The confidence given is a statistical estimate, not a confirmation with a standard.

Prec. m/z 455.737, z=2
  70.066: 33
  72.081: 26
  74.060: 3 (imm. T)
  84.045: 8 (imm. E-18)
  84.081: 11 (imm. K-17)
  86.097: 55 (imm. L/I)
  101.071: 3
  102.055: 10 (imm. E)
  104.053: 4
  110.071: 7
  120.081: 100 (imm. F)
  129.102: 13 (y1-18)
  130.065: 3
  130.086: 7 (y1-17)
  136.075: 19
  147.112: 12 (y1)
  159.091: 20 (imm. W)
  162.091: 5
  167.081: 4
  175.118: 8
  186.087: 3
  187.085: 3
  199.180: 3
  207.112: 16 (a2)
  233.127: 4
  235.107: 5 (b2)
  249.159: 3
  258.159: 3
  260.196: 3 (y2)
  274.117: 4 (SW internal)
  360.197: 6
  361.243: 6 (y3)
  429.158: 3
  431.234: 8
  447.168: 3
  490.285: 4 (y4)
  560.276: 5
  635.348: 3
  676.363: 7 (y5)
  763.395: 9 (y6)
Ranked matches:
1) FSWETLK: 0.99
PTMs: none
Molecular formula: C44H63N9O12
Theoretical neutral mass: 909.4596 Da
Species: Sparus aurata
Precursor neutral mass: 909.459 Da
Order not shown by the fragments: none

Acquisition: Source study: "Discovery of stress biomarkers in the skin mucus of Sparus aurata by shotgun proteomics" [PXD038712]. Source organism: Sparus aurata. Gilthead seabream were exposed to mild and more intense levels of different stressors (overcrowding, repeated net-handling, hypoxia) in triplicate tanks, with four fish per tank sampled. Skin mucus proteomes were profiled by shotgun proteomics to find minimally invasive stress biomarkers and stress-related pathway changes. Recorded for this sample: material: skin mucus; treatment: hypoxia. Peptides were produced with trypsin as the protease. What were the spectra measured on? Q Exactive.